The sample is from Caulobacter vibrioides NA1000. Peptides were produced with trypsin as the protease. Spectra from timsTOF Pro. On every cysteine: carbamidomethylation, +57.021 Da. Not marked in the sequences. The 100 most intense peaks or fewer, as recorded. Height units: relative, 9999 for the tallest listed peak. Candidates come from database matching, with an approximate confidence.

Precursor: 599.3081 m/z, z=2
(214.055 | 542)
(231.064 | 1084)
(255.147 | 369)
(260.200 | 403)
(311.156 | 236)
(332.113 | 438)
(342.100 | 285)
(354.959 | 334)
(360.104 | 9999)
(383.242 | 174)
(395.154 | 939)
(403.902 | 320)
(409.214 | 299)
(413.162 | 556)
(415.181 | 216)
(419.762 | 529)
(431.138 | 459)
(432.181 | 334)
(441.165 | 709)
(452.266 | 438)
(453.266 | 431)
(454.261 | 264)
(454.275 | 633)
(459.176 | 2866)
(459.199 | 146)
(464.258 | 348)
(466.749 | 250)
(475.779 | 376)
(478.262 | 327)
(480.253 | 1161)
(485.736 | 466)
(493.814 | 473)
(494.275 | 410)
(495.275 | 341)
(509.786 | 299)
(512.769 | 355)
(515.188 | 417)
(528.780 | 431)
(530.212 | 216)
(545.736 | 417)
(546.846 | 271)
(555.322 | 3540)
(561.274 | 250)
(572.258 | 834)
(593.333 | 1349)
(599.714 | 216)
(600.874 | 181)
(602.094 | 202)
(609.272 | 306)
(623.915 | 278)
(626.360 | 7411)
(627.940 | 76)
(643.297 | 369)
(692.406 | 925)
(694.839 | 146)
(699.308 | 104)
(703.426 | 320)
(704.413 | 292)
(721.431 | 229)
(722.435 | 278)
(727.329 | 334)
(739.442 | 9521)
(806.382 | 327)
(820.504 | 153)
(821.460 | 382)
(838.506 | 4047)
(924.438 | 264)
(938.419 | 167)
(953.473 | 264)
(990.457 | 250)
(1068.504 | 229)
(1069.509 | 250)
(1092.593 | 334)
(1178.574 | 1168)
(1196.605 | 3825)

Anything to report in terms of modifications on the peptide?
No modifications to list.

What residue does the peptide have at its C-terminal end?
K = lysine.

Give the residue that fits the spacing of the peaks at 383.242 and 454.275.
The match is alanine (A): gap 71.033, residue mass 71.037.

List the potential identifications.
DDEVIATAHVK, firm

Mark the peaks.
383.24 y3
454.28 y4
555.32 y5
626.36 y6
739.44 y7
838.51 y8
419.76 y8^2
231.06 b2
360.10 b3
459.18 b4
572.26 b5
643.30 b6
721.43 y7-H2O
722.44 y7-NH3
820.50 y8-H2O
475.78 y9-NH3^2
342.10 b3-H2O
441.17 b4-H2O
332.11 a3

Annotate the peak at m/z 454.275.
The ion observed at m/z 454.275 is y4. It represents the last 4 residues (AHVK), charge 1+.

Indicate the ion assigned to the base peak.
Identity of m/z 360.104: b3 - the first 3 residues (DDE), charge 1+.

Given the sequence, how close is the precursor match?
Calc. m/z 599.3091, error -1.7 ppm.

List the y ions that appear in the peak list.
y3, y4, y5, y6, y7 and y8.